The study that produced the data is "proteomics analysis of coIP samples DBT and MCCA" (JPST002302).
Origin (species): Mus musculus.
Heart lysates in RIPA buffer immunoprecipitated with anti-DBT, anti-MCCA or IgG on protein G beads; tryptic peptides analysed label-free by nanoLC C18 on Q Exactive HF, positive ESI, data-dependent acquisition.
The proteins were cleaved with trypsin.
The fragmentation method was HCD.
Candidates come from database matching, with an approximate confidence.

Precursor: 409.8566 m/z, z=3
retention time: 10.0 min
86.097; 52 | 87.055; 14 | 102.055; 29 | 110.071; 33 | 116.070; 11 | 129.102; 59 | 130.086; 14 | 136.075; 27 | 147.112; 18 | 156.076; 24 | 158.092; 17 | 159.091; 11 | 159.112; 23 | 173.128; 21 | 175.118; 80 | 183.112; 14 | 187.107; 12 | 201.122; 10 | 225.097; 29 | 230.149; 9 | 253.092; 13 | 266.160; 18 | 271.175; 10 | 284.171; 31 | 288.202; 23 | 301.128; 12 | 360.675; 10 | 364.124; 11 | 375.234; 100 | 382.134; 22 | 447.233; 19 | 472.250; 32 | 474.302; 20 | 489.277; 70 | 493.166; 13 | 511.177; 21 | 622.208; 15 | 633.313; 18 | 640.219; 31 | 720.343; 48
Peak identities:
m/z 175.12: y1
m/z 288.20: y2
m/z 375.23: y3
m/z 489.28: y4
m/z 253.09: b2
m/z 382.13: b3
m/z 511.18: b4
m/z 640.22: b5
m/z 158.09: y1-NH3
m/z 271.18: y2-NH3
m/z 472.25: y4-NH3
m/z 364.12: b3-H2O
m/z 493.17: b4-H2O
m/z 622.21: b5-H2O
m/z 225.10: a2
m/z 173.13: internal SL-CO
m/z 183.11: internal SL-H2O
m/z 201.12: internal SL
m/z 86.10: Imm-L/I
m/z 87.06: Imm-N
m/z 102.06: Imm-E
m/z 110.07: Imm-H
Best match: N[Deamidated]HEEEVNSLR (0.99)
Modifications: deamidation on N1
Chemical formula: C49H78N16O21
Bond coverage: 8 of 9
Protein: Keratin, type I cuticular Ha5 (Krt35, Q497I4)
Protein positions: 234-243
Protein's organism: Mus musculus